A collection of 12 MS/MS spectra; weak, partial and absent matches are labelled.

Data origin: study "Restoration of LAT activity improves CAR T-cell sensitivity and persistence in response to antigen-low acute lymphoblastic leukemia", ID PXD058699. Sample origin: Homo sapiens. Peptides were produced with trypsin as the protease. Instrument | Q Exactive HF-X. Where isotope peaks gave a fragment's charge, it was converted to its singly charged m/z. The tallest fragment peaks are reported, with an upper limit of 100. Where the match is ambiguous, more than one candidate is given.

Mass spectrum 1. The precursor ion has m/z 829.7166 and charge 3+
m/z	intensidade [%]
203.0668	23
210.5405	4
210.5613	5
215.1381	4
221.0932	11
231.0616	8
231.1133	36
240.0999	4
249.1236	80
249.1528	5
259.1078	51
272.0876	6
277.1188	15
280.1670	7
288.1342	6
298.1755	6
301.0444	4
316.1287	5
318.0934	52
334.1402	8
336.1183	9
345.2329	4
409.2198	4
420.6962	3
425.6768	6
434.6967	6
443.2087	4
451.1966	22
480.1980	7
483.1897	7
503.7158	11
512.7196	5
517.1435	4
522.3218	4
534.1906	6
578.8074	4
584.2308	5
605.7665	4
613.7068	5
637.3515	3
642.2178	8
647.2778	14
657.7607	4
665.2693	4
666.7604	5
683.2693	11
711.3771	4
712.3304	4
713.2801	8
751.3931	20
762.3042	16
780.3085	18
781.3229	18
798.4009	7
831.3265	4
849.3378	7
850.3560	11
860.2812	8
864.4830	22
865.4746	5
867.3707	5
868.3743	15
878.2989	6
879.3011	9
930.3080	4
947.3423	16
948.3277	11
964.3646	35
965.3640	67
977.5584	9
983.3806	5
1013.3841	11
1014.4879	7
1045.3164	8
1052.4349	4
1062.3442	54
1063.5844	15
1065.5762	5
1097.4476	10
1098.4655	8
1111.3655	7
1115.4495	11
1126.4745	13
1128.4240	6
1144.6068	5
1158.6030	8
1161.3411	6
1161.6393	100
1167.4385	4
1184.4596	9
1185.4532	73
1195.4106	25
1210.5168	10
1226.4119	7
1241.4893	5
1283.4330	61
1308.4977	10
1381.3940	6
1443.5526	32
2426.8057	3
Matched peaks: 522.3218: y5 | 637.3515: y6 | 751.3931: y7 | 864.4830: y8 | 977.5584: y9 | 1161.6393: y11 | 409.2198: b4 | 712.3304: b7 | 1144.6068: y11-17 | 868.3743: b9-98 | 434.6967: b9-98^2 | 1115.4495: b11-98 | 1195.4106: b11-18 | 1308.4977: b12-18
Sequence: SAIHSSES(+79.97)SC(+57.02)SLPSILNDNSGIK(+4.03)
Conf.: 0.45
Also possible: SAIHSSESS(+79.97)C(+57.02)SLPSILNDNSGIK(+4.03) (0.35)
The doubt is over which residue is modified.

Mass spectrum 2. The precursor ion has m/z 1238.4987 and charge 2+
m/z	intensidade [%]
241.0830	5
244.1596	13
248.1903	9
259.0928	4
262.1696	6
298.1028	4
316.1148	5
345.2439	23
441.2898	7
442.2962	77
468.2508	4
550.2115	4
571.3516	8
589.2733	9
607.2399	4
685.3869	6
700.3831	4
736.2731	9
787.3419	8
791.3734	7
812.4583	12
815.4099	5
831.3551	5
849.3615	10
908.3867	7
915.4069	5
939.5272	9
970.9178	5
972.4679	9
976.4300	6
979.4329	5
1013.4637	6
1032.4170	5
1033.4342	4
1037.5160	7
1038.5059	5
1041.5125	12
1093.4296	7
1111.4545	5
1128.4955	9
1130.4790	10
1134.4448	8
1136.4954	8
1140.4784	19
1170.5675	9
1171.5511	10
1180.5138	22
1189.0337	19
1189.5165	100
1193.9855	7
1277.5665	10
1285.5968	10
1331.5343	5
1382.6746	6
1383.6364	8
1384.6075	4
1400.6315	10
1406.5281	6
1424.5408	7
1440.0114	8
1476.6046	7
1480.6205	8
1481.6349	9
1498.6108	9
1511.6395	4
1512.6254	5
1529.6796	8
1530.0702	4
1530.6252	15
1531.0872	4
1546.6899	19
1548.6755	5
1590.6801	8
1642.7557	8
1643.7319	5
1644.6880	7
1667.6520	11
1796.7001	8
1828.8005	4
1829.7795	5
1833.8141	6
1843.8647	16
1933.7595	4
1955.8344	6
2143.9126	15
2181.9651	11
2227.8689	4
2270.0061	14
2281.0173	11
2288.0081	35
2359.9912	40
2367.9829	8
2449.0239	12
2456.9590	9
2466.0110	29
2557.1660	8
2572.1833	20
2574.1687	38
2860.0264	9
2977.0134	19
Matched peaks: 571.3516: y4 | 685.3869: y5 | 1498.6108: y12 | 550.2115: b5 | 607.2399: b6 | 736.2731: b7 | 849.3615: b8 | 1093.4296: b10 | 1424.5408: b13 | 262.1696: y2-18 | 1041.5125: y9-98 | 1170.5675: y10-98 | 1285.5968: y11-98 | 1400.6315: y12-98 | 1529.6796: y13-98 | 1642.7557: y14-98 | 1828.8005: y16-98 | 979.4329: y17-98^2 | 2143.9126: y19-98 | 831.3551: b8-18 | 1406.5281: b13-18 | 2227.8689: b20-98 | 1189.5165: precursor-98^2 | 298.1028: internal GEE-18 | 316.1148: internal GEE
Sequence: FSGEEGEIEDDESGT(+79.97)ENR(+6.02)EEK(+4.03)
Conf.: 0.65
Also possible: FSGEEGEIEDDES(+79.97)GTENR(+6.02)EEK(+4.03) (0.35)
The doubt is over which residue is modified.

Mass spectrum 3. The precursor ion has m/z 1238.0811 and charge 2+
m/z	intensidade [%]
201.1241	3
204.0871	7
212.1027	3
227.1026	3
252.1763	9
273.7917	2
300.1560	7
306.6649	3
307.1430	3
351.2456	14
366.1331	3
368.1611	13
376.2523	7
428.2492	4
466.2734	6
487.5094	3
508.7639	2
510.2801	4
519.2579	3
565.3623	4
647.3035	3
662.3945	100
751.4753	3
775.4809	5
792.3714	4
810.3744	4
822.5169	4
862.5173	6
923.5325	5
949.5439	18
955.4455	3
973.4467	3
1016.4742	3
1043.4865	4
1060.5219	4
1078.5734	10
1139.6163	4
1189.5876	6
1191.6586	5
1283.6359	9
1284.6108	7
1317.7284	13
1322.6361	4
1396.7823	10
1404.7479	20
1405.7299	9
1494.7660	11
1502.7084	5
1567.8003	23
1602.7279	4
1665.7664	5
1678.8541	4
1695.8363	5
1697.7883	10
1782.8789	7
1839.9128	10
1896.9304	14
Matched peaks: 252.1763: y2 | 351.2456: y3 | 466.2734: y4 | 662.3945: y6 | 775.4809: y7 | 862.5173: y8 | 949.5439: y9 | 1078.5734: y10 | 1191.6586: y11 | 1502.7084: y14 | 1665.7664: y15 | 368.1611: b3 | 810.3744: b8 | 973.4467: b9 | 1317.7284: y13-98 | 1404.7479: y14-98 | 1567.8003: y15-98 | 1695.8363: y16-98 | 1782.8789: y17-98 | 1839.9128: y18-98 | 1896.9304: y19-98 | 792.3714: b8-18 | 955.4455: b9-18 | 1602.7279: b16-98 | 201.1241: internal SI
Sequence: YGFLGGSQYSGS(+79.97)LESSIPVDVAR(+6.02)
Conf.: 0.90
Also possible: YGFLGGSQYS(+79.97)GSLESSIPVDVAR(+6.02) (0.10)
The doubt is over which residue is modified.
PTMs: phosphorylation on S12 and a heavy SILAC label on R23
Molecular formula: C100[13C]6H162N27O39P
Precursor mass error: +0.6 ppm

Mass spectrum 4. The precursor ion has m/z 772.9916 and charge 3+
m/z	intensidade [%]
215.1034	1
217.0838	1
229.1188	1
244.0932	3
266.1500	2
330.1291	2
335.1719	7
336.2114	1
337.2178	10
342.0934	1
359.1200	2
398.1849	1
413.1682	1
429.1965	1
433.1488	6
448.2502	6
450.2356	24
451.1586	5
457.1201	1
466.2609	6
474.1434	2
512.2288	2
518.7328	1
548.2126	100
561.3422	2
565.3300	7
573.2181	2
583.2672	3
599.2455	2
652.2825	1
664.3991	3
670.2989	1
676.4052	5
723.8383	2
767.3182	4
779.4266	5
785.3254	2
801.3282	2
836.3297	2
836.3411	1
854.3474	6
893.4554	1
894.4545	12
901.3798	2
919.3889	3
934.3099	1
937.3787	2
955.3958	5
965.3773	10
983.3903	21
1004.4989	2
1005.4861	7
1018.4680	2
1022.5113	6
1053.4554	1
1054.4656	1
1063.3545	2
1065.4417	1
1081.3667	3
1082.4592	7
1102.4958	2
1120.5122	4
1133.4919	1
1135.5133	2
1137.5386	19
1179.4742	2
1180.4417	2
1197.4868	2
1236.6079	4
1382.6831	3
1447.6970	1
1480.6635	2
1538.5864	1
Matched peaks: 337.2178: y2 | 466.2609: y3 | 565.3300: y4 | 664.3991: y5 | 779.4266: y6 | 894.4545: y7 | 1022.5113: y8 | 1137.5386: y9 | 1236.6079: y10 | 398.1849: b3 | 512.2288: b4 | 583.2672: b5 | 670.2989: b6 | 785.3254: b7 | 1081.3667: b9 | 1180.4417: b10 | 448.2502: y3-18 | 1004.4989: y8-18 | 1005.4861: y8-17 | 1120.5122: y9-17 | 1053.4554: y18-98^2 | 652.2825: b6-18 | 854.3474: b8-98 | 934.3099: b8-18 | 983.3903: b9-98 | 1063.3545: b9-18 | 1082.4592: b10-98 | 1197.4868: b11-98 | 599.2455: b11-98^2 | 767.3182: precursor-17^3 | 215.1034: internal VD | 229.1188: internal EV | 244.0932: internal DQ | 330.1291: internal DDV | 359.1200: internal DQD | 429.1965: internal DDVV
Sequence: LM(+15.99)HNASDS(+79.97)EVDQDDVVEWK(+4.03)
Conf.: 0.70
Also possible: LM(+15.99)HNAS(+79.97)DSEVDQDDVVEWK(+4.03) (0.25)
The doubt is over which residue is modified.

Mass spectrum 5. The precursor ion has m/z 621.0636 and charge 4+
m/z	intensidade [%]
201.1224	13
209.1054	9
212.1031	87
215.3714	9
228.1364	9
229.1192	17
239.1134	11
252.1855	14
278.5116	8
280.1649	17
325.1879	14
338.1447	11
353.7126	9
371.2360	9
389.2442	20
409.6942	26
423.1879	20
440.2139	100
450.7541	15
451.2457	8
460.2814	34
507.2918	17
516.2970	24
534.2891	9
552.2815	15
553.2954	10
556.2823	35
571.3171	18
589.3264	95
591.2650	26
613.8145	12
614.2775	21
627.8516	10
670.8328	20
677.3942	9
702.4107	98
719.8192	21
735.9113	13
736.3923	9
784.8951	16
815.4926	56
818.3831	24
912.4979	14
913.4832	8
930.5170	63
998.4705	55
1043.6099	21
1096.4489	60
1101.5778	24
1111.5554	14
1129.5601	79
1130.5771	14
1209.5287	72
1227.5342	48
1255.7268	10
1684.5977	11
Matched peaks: 252.1855: y2 | 389.2442: y3 | 460.2814: y4 | 589.3264: y5 | 702.4107: y6 | 815.4926: y7 | 930.5170: y8 | 1043.6099: y9 | 627.8516: y11^2 | 1227.5342: b10 | 614.2775: b10^2 | 719.8192: b12^2 | 371.2360: y3-18 | 571.3171: y5-18 | 912.4979: y8-18 | 913.4832: y8-17 | 818.3831: b7-98 | 409.6942: b7-98^2 | 1096.4489: b9-18 | 1129.5601: b10-98 | 1209.5287: b10-18 | 613.8145: b11-98^2 | 670.8328: b12-98^2 | 784.8951: b14-98^2 | 201.1224: internal LD-28 | 209.1054: internal AH | 212.1031: internal PN | 228.1364: internal NL | 229.1192: internal LD | 239.1134: internal HT | 325.1879: internal IPN | 338.1447: internal EAH | 440.2139: internal PNLD | 553.2954: internal PNLDL
Sequence: K(+4.03)SR(+6.02)ES(+79.97)AS(+79.97)PTIPNLDLLEAHTK(+4.03)
Conf.: 0.50
Also possible: K(+4.03)S(+79.97)R(+6.02)ESAS(+79.97)PTIPNLDLLEAHTK(+4.03) (0.35); K(+4.03)S(+79.97)R(+6.02)ES(+79.97)ASPTIPNLDLLEAHTK(+4.03) (0.15)
The doubt is over which residue is modified.

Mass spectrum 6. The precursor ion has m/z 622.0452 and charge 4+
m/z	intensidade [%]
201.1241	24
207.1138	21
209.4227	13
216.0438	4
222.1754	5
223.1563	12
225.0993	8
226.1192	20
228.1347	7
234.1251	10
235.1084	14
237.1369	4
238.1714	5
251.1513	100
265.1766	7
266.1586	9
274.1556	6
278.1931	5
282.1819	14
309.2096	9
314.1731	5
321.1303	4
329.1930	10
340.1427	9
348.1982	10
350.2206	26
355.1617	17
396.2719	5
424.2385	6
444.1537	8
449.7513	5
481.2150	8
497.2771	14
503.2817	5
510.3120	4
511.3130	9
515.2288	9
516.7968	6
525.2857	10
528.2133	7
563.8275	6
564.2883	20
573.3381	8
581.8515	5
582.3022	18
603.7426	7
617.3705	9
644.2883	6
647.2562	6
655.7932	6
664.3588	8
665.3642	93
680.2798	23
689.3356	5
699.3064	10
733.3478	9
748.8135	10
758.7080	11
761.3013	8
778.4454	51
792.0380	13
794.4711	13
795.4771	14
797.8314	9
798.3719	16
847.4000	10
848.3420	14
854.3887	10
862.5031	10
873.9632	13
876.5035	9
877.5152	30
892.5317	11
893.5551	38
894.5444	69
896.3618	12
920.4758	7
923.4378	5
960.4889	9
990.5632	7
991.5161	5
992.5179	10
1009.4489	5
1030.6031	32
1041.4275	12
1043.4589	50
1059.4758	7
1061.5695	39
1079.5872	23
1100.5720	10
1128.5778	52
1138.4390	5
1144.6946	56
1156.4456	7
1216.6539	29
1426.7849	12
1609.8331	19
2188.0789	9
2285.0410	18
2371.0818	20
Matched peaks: 222.1754: y2 | 309.2096: y3 | 497.2771: y5 | 665.3642: y7 | 778.4454: y8 | 877.5152: y9 | 1079.5872: y10 | 1216.6539: y11 | 1426.7849: y13 | 2285.0410: y21 | 201.1241: b2 | 1156.4456: b11 | 1061.5695: y10-18 | 873.9632: y17-18^2 | 481.2150: b10-98^2 | 1138.4390: b11-18 | 226.1192: internal PAG | 282.1819: internal LPA | 515.2288: internal PAGMSA
Sequence: LSS(+79.97)ESHHGGSPIHW(+15.99)VLPAGMSAK(+4.03)
Conf.: 0.35
Also possible: -

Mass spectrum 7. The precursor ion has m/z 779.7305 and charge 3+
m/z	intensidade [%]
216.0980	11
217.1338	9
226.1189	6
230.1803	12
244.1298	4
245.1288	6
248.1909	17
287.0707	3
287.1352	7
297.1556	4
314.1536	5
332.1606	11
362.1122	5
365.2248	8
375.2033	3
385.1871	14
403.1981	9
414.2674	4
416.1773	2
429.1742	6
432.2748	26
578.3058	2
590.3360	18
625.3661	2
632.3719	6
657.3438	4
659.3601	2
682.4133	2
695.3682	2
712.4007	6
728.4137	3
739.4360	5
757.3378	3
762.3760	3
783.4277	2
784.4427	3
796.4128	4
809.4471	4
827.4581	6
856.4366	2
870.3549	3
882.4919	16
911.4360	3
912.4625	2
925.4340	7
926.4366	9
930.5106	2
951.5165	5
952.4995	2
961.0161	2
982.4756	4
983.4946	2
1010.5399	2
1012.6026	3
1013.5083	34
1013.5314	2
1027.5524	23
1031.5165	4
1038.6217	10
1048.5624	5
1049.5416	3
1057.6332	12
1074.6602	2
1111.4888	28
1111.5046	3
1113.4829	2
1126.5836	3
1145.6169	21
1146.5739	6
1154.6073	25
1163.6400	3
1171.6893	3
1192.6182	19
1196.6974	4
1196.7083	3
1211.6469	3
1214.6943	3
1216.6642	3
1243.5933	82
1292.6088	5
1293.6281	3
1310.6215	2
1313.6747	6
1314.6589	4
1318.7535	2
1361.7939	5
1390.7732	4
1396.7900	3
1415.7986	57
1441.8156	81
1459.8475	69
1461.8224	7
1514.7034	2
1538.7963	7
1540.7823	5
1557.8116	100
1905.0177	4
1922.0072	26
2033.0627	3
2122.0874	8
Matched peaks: 695.3682: y6 | 796.4128: y7 | 911.4360: y8 | 982.4756: y9 | 1192.6182: y11 | 856.4366: y16^2 | 1922.0072: y18 | 2122.0874: y20 | 216.0980: b2 | 287.1352: b3 | 416.1773: b4 | 952.4995: y18-18^2
Sequence: SQAEPLSGNK(+4.03)EPLADTSSNQQK(+4.03)
Conf.: 0.75
Also possible: -

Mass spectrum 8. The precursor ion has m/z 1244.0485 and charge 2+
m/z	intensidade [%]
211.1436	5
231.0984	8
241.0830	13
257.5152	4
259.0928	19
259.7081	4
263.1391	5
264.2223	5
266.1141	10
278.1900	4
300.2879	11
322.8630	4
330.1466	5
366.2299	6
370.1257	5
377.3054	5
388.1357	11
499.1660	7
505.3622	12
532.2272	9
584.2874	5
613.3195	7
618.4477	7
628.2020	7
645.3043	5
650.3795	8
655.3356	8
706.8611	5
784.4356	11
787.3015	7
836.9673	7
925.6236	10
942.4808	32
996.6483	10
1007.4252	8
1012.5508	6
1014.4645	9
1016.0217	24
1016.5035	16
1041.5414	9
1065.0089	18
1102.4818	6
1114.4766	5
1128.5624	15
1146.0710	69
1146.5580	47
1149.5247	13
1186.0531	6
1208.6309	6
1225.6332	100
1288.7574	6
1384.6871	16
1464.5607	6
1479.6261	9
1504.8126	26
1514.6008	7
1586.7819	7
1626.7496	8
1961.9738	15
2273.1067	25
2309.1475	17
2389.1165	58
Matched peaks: 264.2223: y2 | 377.3054: y3 | 505.3622: y4 | 618.4477: y5 | 925.6236: y8 | 996.6483: y9 | 1288.7574: y11 | 1504.8126: y13 | 836.9673: y15-98^2 | 1961.9738: y17-98 | 1065.0089: y18-98^2 | 330.1466: b3-98
Sequence: YPS(+79.97)C(+57.02)ES(+79.97)VTDEYAGHLIQILK(+4.03)
Conf.: 0.90
Also possible: -
PTMs: phosphorylation on S3, carbamidomethylation on C4, phosphorylation on S6 and a SILAC label on K20
Molecular formula: C103H157[2H]4N25O40P2S
Precursor mass error: +1.8 ppm

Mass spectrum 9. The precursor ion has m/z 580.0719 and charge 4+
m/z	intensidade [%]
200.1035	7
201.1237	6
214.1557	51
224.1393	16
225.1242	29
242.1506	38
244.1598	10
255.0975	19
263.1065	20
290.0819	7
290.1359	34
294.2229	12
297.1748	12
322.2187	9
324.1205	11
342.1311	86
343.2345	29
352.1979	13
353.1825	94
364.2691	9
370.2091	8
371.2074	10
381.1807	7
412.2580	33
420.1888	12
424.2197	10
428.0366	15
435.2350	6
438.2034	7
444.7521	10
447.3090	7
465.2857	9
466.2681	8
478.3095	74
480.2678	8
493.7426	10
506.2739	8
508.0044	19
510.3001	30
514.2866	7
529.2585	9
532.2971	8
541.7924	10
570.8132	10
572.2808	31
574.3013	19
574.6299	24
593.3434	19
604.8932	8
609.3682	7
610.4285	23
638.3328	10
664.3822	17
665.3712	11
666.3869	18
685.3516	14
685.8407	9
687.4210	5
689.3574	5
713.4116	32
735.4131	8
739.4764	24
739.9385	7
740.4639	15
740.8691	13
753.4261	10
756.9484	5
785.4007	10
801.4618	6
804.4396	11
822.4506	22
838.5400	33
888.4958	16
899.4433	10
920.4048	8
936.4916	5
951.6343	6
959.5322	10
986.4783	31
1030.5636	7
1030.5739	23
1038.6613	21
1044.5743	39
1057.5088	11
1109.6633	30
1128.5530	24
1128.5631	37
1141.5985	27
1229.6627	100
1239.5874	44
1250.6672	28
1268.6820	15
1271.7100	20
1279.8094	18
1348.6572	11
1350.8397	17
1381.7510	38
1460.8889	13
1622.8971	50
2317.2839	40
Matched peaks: 478.3095: y4 | 610.4285: y5 | 739.4764: y6 | 838.5400: y7 | 951.6343: y8 | 1038.6613: y9 | 604.8932: y11^2 | 1279.8094: y12 | 1350.8397: y13 | 739.9385: y14^2 | 420.1888: b6^2 | 1460.8889: y14-18 | 364.2691: b3-98 | 371.2074: b6-98^2 | 435.2350: b7-98^2 | 506.2739: b9-98^2 | 541.7924: b10-98^2 | 1268.6820: b12-98 | 1348.6572: b12-18 | 1381.7510: b13-98 | 2317.2839: precursor
Sequence: R(+6.02)S(+79.97)K(+4.03)T(+79.97)PVQAAAVSIVEK(+4.03)PVTR(+6.02)
Conf.: 0.99
Also possible: -
PTMs: a heavy SILAC label on R1, phosphorylation on S2, a SILAC label on K3, phosphorylation on T4, a SILAC label on K16 and a heavy SILAC label on R20
Molecular formula: C81[13C]12H159[2H]8N29O34P2
Precursor mass error: -1.1 ppm

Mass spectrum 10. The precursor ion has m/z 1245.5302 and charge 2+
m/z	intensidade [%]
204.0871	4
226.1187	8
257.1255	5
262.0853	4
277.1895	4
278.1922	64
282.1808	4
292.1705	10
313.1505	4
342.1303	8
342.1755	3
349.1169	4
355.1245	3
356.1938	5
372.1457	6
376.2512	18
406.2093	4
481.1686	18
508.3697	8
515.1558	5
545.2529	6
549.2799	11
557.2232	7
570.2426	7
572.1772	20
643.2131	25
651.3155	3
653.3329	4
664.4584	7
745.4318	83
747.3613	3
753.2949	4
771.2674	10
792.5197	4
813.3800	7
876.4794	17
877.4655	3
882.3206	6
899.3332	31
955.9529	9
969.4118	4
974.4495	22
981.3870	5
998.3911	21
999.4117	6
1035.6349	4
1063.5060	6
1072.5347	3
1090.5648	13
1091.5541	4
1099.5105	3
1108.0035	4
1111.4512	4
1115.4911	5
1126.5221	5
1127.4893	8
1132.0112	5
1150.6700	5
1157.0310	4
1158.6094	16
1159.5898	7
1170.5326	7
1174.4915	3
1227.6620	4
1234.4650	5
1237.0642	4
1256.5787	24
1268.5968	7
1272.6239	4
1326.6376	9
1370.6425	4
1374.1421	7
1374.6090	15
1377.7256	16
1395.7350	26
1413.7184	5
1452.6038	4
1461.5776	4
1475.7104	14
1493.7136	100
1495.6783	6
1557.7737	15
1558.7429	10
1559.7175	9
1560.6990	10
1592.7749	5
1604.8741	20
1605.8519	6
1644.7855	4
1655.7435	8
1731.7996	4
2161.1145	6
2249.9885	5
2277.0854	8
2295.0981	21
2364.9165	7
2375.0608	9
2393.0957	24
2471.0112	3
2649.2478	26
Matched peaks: 278.1922: y2 | 974.4495: y8 | 1256.5787: y11 | 1655.7435: y15 | 262.0853: b2 | 349.1169: b3 | 876.4794: y8-98 | 1158.6094: y11-98 | 1557.7737: y15-98 | 1644.7855: y16-98
Sequence: M(+15.99)NSPSQSSPGMNPGQPTSMLS(+79.97)PR(+6.02)
Conf.: 0.85
Also possible: -
PTMs: oxidation on M1, phosphorylation on S21 and a heavy SILAC label on R23
Molecular formula: C90[13C]6H159N30O39PS3
Precursor mass error: -0.9 ppm

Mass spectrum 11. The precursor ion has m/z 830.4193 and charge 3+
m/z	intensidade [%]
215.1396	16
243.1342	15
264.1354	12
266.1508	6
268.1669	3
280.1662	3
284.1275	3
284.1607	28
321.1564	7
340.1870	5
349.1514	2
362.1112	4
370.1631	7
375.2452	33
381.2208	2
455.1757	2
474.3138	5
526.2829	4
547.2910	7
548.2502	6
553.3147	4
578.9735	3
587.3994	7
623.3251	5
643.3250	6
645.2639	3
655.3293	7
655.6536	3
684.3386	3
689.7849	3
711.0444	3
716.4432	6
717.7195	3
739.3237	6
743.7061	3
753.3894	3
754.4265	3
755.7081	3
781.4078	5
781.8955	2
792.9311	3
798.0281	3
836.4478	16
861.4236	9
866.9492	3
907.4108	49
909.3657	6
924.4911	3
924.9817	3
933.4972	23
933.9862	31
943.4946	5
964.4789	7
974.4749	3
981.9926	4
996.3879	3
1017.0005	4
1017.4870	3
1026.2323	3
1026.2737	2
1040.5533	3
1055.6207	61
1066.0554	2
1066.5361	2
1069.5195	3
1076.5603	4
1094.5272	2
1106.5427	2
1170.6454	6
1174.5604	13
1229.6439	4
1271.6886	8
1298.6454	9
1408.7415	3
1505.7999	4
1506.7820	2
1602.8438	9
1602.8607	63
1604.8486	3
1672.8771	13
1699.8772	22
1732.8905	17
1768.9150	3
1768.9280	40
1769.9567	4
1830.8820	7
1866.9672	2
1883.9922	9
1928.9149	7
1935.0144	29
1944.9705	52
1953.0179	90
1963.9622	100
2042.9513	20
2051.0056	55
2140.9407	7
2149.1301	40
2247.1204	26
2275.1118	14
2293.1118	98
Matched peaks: 375.2452: y3 | 474.3138: y4 | 587.3994: y5 | 716.4432: y6 | 1055.6207: y9 | 1170.6454: y10 | 1271.6886: y11 | 1408.7415: y12 | 1505.7999: y13 | 1602.8607: y14 | 1963.9622: y17 | 2051.0056: y18 | 2247.1204: y20 | 243.1342: b2 | 340.1870: b3 | 526.2829: b5 | 1106.5427: b20^2 | 792.9311: y14-18^2 | 836.4478: y15-98^2 | 1768.9280: y16-98 | 933.4972: y17-98^2 | 1953.0179: y18-98 | 1017.0005: y18-18^2 | 1017.4870: y18-17^2 | 1066.5361: y19-18^2 | 2149.1301: y20-98 | 215.1396: a2 | 266.1508: internal PVS-18 | 284.1607: internal PVS | 362.1112: internal PPS(+79.97) | 548.2502: internal PPHTD | 645.2639: internal PVSPPS(+79.97)
Sequence: LEPVSPPS(+79.97)PPHTDPELELVPPR(+6.02)
Conf.: 0.99
Also possible: -
PTMs: phosphorylation on S8 and a heavy SILAC label on R22
Molecular formula: C103[13C]6H172N27O37P
Precursor mass error: +0.6 ppm

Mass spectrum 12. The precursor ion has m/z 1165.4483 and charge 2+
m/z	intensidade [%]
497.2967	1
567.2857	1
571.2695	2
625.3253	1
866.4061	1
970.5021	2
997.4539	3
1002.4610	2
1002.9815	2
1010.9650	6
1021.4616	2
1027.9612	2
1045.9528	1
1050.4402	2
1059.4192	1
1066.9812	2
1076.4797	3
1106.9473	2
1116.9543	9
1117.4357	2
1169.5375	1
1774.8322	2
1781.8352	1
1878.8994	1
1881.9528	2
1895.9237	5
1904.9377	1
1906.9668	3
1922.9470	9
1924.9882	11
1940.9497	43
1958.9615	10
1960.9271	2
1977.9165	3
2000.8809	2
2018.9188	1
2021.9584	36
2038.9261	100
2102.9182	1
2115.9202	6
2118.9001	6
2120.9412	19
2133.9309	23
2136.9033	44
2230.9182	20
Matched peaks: 625.3253: y5 | 997.4539: y8 | 497.2967: b4
Sequence: R(+6.02)R(+6.02)GDS(+79.97)ES(+79.97)EEDEQDSEEVR(+6.02)
Conf.: 0.55
Also possible: -